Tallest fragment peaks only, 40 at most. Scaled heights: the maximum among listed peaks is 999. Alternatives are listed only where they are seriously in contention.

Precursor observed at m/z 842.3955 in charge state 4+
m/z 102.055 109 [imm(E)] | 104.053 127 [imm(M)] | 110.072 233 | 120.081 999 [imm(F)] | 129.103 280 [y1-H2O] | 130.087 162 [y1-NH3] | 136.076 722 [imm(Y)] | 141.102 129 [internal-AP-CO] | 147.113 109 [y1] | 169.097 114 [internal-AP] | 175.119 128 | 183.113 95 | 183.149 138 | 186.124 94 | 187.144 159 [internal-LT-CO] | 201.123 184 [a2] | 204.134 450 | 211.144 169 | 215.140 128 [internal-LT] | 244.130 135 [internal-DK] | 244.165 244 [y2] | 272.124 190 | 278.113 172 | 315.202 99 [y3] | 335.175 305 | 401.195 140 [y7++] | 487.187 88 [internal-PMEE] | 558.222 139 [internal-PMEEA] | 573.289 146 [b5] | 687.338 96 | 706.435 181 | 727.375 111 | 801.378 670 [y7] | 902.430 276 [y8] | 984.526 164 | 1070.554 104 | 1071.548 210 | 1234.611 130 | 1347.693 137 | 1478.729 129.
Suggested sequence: IDKTDYMVGSYGPRAEEYEFLTPMEEAPK (60%)

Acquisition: The study covers Homo sapiens and Mus musculus. Conditions of this sample: strain: Pan02 (pancreatic cancer cell line); material: exosomes from cell culture supernatant; extract: sequential ultracentrifugation, tryptic digest. Proteins were subjected to digestion with trypsin. The spectra were recorded with HCD fragmentation.